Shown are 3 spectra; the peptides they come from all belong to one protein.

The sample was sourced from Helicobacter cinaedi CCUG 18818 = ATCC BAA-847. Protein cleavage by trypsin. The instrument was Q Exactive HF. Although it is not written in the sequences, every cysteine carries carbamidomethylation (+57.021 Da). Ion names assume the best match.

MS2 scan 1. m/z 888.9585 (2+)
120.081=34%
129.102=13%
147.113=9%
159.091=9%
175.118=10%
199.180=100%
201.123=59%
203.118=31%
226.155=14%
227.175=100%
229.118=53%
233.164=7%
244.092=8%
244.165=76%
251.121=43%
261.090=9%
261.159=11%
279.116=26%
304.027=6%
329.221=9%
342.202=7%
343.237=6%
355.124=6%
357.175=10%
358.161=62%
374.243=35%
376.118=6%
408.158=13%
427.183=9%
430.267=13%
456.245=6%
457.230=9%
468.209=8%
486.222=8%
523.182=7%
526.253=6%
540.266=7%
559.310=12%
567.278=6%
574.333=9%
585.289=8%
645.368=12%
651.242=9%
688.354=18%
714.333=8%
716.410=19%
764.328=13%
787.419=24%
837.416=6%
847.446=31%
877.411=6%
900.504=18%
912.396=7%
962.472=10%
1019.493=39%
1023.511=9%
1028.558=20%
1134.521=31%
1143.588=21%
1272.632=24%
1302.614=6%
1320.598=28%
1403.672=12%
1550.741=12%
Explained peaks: imm F at 120.081, y1-H2O at 129.102, y1 at 147.113, a2 at 199.180, VE-CO internal at 201.123, y2-H2O at 226.155, b2 at 227.175, VE internal at 229.118, IF-CO internal at 233.164, DGA internal at 244.092, y2 at 244.165, FM-CO internal at 251.121, ME internal at 261.090, IF internal at 261.159, FM internal at 279.116, IVE internal at 342.202, y3 at 343.237, DGAI internal at 357.175, VEE internal at 358.161, b3 at 374.243, MED internal at 376.118, FME internal at 408.158, y4 at 430.267, FMED internal at 523.182, y5 at 559.310, y6 at 688.354, y7 at 787.419, b8 at 877.411, y8 at 900.504, y10 at 1028.558, y11 at 1143.588, y12 at 1272.632, y13 at 1403.672, y14 at 1550.741
Top hit: IIFMEDGAIVEESVPK (confident, 99%)

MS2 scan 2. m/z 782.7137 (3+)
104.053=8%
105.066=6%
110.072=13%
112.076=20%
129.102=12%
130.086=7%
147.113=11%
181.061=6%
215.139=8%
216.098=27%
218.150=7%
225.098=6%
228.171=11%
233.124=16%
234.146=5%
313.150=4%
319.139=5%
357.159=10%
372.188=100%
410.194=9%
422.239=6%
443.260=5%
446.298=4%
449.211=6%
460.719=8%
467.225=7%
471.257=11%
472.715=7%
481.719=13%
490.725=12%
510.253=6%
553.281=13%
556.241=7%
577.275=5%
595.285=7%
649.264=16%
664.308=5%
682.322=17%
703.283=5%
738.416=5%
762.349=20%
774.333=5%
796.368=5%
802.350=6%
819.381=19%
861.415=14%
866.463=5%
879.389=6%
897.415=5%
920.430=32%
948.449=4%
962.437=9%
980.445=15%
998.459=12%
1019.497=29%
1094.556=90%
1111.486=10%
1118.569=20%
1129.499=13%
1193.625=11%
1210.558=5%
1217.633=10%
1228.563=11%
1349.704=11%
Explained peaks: imm M at 104.053, imm H at 110.072, y1-H2O at 129.102, y1-NH3 at 130.086, y1 at 147.113, a2 at 215.139, QS internal at 216.098, y2 at 218.150, SH internal at 225.098, y7^2 at 410.194, y4 at 422.239, b8^2 at 449.211, y8^2 at 460.719, b4 at 467.225, b9-H2O^2 at 490.725, y9^2 at 510.253, y5 at 553.281, b10-H2O^2 at 556.241, b5-H2O at 577.275, b5 at 595.285, b6 at 682.322, b7 at 796.368, y7-NH3 at 802.350, y7 at 819.381, b8-H2O at 879.389, b8 at 897.415, y8 at 920.430, b9-H2O at 980.445, b9 at 998.459, y9 at 1019.497, b10-H2O at 1111.486, y10 at 1118.569, b10 at 1129.499, b11-H2O at 1210.558, y11 at 1217.633, b11 at 1228.563
Top hit: EISHQSNTTMVVVTHEMGFAK (confident, 99%)

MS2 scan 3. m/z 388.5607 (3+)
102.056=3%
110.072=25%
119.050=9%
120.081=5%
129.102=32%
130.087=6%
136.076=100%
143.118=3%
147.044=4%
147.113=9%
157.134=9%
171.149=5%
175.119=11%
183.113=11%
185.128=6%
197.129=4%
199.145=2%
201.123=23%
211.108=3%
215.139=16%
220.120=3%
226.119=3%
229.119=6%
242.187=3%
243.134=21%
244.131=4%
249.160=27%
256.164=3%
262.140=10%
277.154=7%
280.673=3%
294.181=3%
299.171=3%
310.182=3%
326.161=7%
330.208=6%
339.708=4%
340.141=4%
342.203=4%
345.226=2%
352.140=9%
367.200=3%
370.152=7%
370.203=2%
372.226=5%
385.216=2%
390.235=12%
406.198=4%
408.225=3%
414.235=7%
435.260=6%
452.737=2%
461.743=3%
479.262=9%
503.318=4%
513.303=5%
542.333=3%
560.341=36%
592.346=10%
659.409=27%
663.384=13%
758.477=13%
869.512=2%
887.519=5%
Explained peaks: imm E at 102.056, y1-H2O at 129.102, y1-NH3 at 130.087, imm Y at 136.076, y1 at 147.113, VV-CO internal at 171.149, VV internal at 199.145, EV-CO internal at 201.123, EV-H2O internal at 211.108, LE-CO internal at 215.139, EV internal at 229.119, LK internal at 242.187, LE internal at 243.134, y2-H2O at 244.131, a2 at 249.160, VVG internal at 256.164, y2 at 262.140, b2 at 277.154, y5^2 at 280.673, y6^2 at 330.208, LEV internal at 342.203, y3-H2O at 372.226, y3 at 390.235, b3 at 406.198, GLKD internal at 414.235, y8-H2O^2 at 435.260, y4 at 503.318, y5-H2O at 542.333, y5 at 560.341, y6 at 659.409, y7 at 758.477, y8-H2O at 869.512, y8 at 887.519
Top hit: YLEVVGLKDK (confident, 99%)

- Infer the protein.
  Probable ABC transporter ATP-binding protein PEB1C (glnQ, A0AAI8QGY6).

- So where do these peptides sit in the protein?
  YLEVVGLKDK (119-128), EISHQSNTTMVVVTHEMGFAK (180-200), IIFMEDGAIVEESVPK (206-221).

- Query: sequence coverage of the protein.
  They cover 47 of 242 residues (19%).